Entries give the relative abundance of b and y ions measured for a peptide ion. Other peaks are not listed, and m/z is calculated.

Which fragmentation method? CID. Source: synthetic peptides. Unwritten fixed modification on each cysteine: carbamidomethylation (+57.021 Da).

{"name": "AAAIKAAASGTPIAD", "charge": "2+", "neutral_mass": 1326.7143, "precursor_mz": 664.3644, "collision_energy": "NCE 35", "peak_mz": [205.082, 214.119, 299.190, 318.166, 327.203, 378.224, 406.735, 415.219, 455.298, 457.259, 501.267, 505.785, 516.266, 526.335, 557.809, 562.327, 573.288, 593.327, 597.372, 597.846, 628.846, 660.320, 668.409, 731.357, 755.441, 802.394, 812.462, 873.431, 913.510, 1001.526, 1010.563, 1114.610, 1123.647, 1185.647, 1194.684, 1256.684], "h": [2, 3, 6, 1, 10, 1, 1, 80, 8, 2, 1, 9, 8, 11, 4, 40, 14, 5, 67, 67, 1, 1, 21, 25, 24, 4, 8, 17, 100, 9, 1, 1, 16, 1, 1, 1], "assignment": ["y2", "b3", "b7²⁺", "y3", "b4", "b9²⁺", "b10²⁺", "y4", "b5", "b11²⁺", "y11²⁺", "b12²⁺", "y5", "b6", "y12²⁺", "b13²⁺", "y6", "y13²⁺", "b7", "b14²⁺", "y14²⁺", "y7", "b8", "y8", "b9", "y9", "b10", "y10", "b11", "y11", "b12", "y12", "b13", "y13", "b14", "y14"]}

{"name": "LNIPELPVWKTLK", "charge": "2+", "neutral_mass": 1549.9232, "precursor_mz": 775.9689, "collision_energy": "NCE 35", "peak_mz": [228.134, 341.218, 361.245, 387.747, 436.274, 438.271, 489.340, 492.816, 557.337, 567.314, 605.863, 646.374, 662.405, 675.419, 680.398, 702.916, 719.427, 871.540, 876.519, 984.624, 1062.598, 1113.667, 1190.693, 1210.719, 1291.741, 1323.803, 1404.825, 1437.846], "h": [15, 8, 4, 2, 1, 2, 3, 4, 4, 8, 100, 6, 39, 16, 27, 6, 18, 27, 2, 11, 2, 7, 1, 98, 4, 3, 4, 1], "assignment": ["b2", "b3", "y3", "y6²⁺", "y7²⁺", "b4", "y4", "y8²⁺", "y9²⁺", "b5", "y10²⁺", "b11²⁺", "y11²⁺", "y5", "b6", "b12²⁺", "y12²⁺", "y7", "b8", "y8", "b9", "y9", "b10", "y10", "b11", "y11", "b12", "y12"]}

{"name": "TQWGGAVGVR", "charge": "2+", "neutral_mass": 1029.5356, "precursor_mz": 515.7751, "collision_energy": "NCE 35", "peak_mz": [175.119, 230.114, 251.161, 274.187, 308.182, 331.209, 401.222, 416.193, 430.277, 465.251, 473.214, 501.314, 530.236, 558.336, 601.273, 615.357, 700.341, 757.363, 801.437, 856.431, 929.495], "h": [2, 32, 1, 1, 1, 9, 3, 11, 4, 2, 4, 2, 1, 6, 2, 24, 5, 1, 100, 3, 1], "assignment": ["y1", "b2", "y5²⁺", "y2", "y7²⁺", "y3", "y8²⁺", "b3", "y4", "y9²⁺", "b4", "y5", "b5", "y6", "b6", "y7", "b7", "b8", "y8", "b9", "y9"]}

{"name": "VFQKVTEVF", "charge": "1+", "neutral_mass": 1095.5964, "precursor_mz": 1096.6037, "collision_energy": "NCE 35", "peak_mz": [375.203, 495.245, 503.298, 602.366, 703.414, 722.408, 832.456, 850.467, 931.525, 997.535], "h": [2, 1, 5, 17, 8, 2, 34, 2, 100, 1], "assignment": ["b3", "y4", "b4", "b5", "b6", "y6", "b7", "y7", "b8", "y8"]}

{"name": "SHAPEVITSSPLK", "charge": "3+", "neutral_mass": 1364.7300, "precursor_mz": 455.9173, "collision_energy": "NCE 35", "peak_mz": [147.113, 179.128, 197.098, 225.098, 260.197, 261.619, 296.135, 311.153, 316.684, 357.250, 367.695, 373.226, 393.188, 418.219, 422.761, 444.282, 461.735, 487.282, 505.251, 522.231, 531.314, 535.808, 553.777, 571.327, 610.320, 621.299, 632.361, 734.383, 745.445, 835.431, 844.514, 922.463, 973.556, 1009.495], "h": [1, 1, 1, 3, 1, 1, 2, 12, 29, 3, 100, 45, 1, 52, 3, 66, 1, 1, 2, 13, 33, 1, 1, 1, 7, 62, 87, 14, 8, 1, 1, 1, 1, 1], "assignment": ["y1", "y3²⁺", "b4²⁺", "b2", "y2", "b5²⁺", "b3", "b6²⁺", "y6²⁺", "y3", "b7²⁺", "y7²⁺", "b4", "b8²⁺", "y8²⁺", "y4", "b9²⁺", "y9²⁺", "b10²⁺", "b5", "y5", "y10²⁺", "b11²⁺", "y11²⁺", "b12²⁺", "b6", "y6", "b7", "y7", "b8", "y8", "b9", "y9", "b10"]}

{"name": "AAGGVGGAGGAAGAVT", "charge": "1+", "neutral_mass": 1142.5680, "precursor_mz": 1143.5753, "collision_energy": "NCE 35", "peak_mz": [413.214, 418.230, 470.236, 489.267, 541.273, 546.288, 598.294, 603.310, 655.316, 674.347, 726.353, 731.368, 788.390, 797.390, 854.411, 887.458, 925.449, 944.480, 1001.501, 1024.517, 1072.538], "h": [1, 1, 1, 1, 2, 1, 1, 3, 3, 1, 9, 3, 12, 16, 8, 2, 39, 3, 15, 100, 1], "assignment": ["b6", "y5", "b7", "y6", "b8", "y7", "b9", "y8", "b10", "y9", "b11", "y10", "y11", "b12", "b13", "y12", "b14", "y13", "y14", "b15", "y15"]}

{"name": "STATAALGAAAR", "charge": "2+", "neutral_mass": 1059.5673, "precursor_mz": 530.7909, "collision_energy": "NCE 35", "peak_mz": [175.119, 189.087, 246.156, 260.124, 315.190, 317.193, 350.709, 361.172, 388.230, 401.233, 432.209, 436.751, 445.252, 487.275, 503.246, 558.336, 616.330, 629.373, 673.352, 700.410, 744.389, 801.458, 815.426, 872.495, 886.463], "h": [3, 2, 13, 1, 1, 20, 1, 6, 25, 1, 11, 8, 100, 1, 16, 29, 48, 33, 15, 14, 14, 11, 15, 10, 6], "assignment": ["y1", "b2", "y2", "b3", "y7²⁺", "y3", "y8²⁺", "b4", "y4", "y9²⁺", "b5", "y10²⁺", "y5", "y11²⁺", "b6", "y6", "b7", "y7", "b8", "y8", "b9", "y9", "b10", "y10", "b11"]}

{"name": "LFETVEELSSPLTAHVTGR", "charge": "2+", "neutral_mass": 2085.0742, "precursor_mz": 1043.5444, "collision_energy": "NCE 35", "peak_mz": [333.188, 390.202, 432.257, 476.272, 491.250, 519.788, 563.304, 569.315, 590.318, 640.353, 684.367, 719.361, 741.400, 748.889, 798.423, 848.404, 848.947, 854.484, 877.454, 913.468, 951.537, 956.489, 961.488, 987.002, 1038.569, 1048.520, 1125.601, 1135.552, 1232.604, 1238.685, 1345.689, 1367.728, 1446.736, 1496.770, 1517.773, 1595.839, 1654.832, 1696.886, 1753.901, 1825.929, 1854.948, 1911.970], "h": [5, 2, 8, 2, 2, 1, 1, 21, 4, 19, 3, 5, 16, 2, 5, 16, 16, 5, 3, 7, 100, 3, 10, 6, 7, 1, 71, 4, 3, 28, 2, 17, 3, 19, 1, 3, 5, 2, 9, 1, 3, 1], "assignment": ["y3", "b3", "y4", "y9²⁺", "b4", "y10²⁺", "y11²⁺", "y5", "b5", "y6", "y13²⁺", "b6", "y7", "y14²⁺", "y15²⁺", "b7", "y16²⁺", "y8", "b16²⁺", "y17²⁺", "y9", "b18²⁺", "b8", "y18²⁺", "y10", "b9", "y11", "b10", "b11", "y12", "b12", "y13", "b13", "y14", "b14", "y15", "b15", "y16", "b16", "y17", "b17", "b18"]}